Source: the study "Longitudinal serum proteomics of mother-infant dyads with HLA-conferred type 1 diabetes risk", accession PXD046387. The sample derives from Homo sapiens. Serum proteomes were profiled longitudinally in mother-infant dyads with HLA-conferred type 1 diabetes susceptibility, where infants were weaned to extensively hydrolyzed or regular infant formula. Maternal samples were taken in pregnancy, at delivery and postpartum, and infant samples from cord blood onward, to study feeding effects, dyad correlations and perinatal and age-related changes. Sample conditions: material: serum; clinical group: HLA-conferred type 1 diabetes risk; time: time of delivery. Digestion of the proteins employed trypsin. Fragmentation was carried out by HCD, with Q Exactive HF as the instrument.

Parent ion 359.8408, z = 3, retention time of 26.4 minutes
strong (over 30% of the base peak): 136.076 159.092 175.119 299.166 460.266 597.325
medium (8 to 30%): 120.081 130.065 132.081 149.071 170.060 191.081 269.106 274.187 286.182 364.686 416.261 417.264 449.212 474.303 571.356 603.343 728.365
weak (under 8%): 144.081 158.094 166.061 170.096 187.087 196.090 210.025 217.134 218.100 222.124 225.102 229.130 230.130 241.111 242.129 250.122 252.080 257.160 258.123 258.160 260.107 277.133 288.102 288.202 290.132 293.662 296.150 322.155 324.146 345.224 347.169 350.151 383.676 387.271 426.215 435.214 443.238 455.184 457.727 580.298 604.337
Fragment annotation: y1 +R at 175.12, y2 +V at 274.19, y3 +W at 460.27, y4 +H at 597.33, y4++ at 299.17, y5 +M at 728.37, y5++ at 364.69, y6++ +W at 457.73, b2 +YW at 350.15, y1-NH3 at 158.09, y2-NH3 at 257.16, y3-NH3 at 443.24, y3-NH3++ at 222.12, y4-NH3 at 580.30, y6-NH3++ at 449.21, a2 at 322.16, int(MH-CO) at 241.11, int(MH) at 269.11, int(HW-CO) at 296.15, int(HW) at 324.15, int(WMH) at 455.18, imm Y at 136.08, imm W at 159.09
Shortlist:
* YWMHWVR (99%)
PTMs: none; Formula: C53H68N14O9S; Error: -0.8 ppm; Intensity explained: 62%; Bonds covered: 6 of 6; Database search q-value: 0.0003; Organism: Homo sapiens; Precursor neutral mass: 1076.501 Da; Residues whose order the peaks leave open: none